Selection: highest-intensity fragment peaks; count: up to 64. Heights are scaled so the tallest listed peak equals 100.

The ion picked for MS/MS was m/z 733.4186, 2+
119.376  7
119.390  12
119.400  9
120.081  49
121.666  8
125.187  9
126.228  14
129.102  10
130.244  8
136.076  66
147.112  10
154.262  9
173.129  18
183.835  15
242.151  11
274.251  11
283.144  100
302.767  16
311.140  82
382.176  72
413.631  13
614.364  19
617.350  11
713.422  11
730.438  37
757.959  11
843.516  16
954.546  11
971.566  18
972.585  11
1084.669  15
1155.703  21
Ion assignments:
- imm. F, 120.081
- y(1)-H2O, 129.102
- imm. Y, 136.076
- y(1), 147.112
- int LQ, 242.151
- a(2), 283.144
- b(2), 311.140
- b(3), 382.176
- y(5), 617.350
- y(6), 730.438
- y(7), 843.516
- y(8)-NH3, 954.546
- y(8), 971.566
- y(9), 1084.669
- y(10), 1155.703
Potential peptides:
  FYALQILEEVIK, 99%
Formula: C71H112N14O19
Monoisotopic mass: 1464.8228 Da
Bonds covered: 7 of 11
Precursor neutral mass: 1464.823 Da
Residues the ladder does not order: F1-Y2, E8-I11

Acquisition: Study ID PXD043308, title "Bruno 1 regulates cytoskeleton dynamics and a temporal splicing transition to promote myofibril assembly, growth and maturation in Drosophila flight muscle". Species of origin: Drosophila melanogaster. The protease used was trypsin. How were the spectra acquired? On Q Exactive HF, using HCD.